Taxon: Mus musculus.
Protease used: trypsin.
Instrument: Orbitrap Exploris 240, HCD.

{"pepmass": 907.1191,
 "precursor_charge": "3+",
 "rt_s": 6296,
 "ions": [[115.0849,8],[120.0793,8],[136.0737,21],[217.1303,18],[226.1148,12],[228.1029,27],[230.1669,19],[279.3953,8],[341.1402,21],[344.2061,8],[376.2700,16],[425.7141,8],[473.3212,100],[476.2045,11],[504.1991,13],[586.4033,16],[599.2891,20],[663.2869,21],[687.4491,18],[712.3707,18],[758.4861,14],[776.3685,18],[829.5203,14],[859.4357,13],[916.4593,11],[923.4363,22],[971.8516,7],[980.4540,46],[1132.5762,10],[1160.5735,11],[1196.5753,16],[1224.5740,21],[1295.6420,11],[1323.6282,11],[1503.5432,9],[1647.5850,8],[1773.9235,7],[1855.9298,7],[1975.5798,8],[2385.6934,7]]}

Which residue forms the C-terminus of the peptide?
K = lysine.

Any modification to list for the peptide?
Yes, the peptide carries a TMT 6/10/11-plex tag on the N-terminus, oxidation on M2 and a TMT 6/10/11-plex tag on K20.

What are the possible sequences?
(tmt)-NM(ox)GDLFGPFYPQDYAATLPK(tmt)
How sure: 0.99

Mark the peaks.
473.3212  y2
980.4540  b7
923.4363  b6
663.2869  b4
1224.5740  b9
136.0737  Y immonium
341.1402  PQD internal
599.2891  b4-CH4SO
230.1669  intact tag
687.4491  y4
776.3685  b5
712.3707  b5-CH4SO
586.4033  y3
1196.5753  a9
376.2700  y1
758.4861  y5
829.5203  y6
504.1991  YPQD internal
859.4357  b6-CH4SO
226.1148  PQ internal
916.4593  b7-CH4SO
1323.6282  b10-CH4SO
1160.5735  b9-CH4SO
120.0793  F immonium
344.2061  b1